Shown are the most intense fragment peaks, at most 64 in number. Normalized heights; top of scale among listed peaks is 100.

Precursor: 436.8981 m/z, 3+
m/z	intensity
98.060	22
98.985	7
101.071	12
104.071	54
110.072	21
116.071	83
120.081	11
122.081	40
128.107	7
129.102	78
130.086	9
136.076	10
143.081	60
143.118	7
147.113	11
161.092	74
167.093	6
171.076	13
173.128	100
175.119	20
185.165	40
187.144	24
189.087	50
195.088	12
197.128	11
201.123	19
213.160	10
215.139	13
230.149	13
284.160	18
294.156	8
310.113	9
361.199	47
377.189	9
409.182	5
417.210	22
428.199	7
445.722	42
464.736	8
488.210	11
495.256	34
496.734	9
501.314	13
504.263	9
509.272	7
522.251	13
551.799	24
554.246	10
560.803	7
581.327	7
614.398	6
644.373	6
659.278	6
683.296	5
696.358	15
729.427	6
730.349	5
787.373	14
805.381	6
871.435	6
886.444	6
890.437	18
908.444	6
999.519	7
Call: TTVRQ[Deamidated]IEDAFK (30%); alternatively none of these (70%)
Measured neutral mass: 1307.672 Da
Annotation: immonium F 120.081, y1-H2O 129.102, y1-NH3 130.086, y1 147.113, b3-H2O 284.160, b5++ 294.156, y7-H2O++ 417.210, y8-H2O++ 495.256, y8++ 504.263

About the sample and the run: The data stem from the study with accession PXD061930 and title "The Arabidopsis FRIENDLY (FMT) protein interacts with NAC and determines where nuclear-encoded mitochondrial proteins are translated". Sampled organism(s): Arabidopsis thaliana. Proteolysis was carried out with trypsin. Measurements were performed with Q Exactive Plus as the instrument.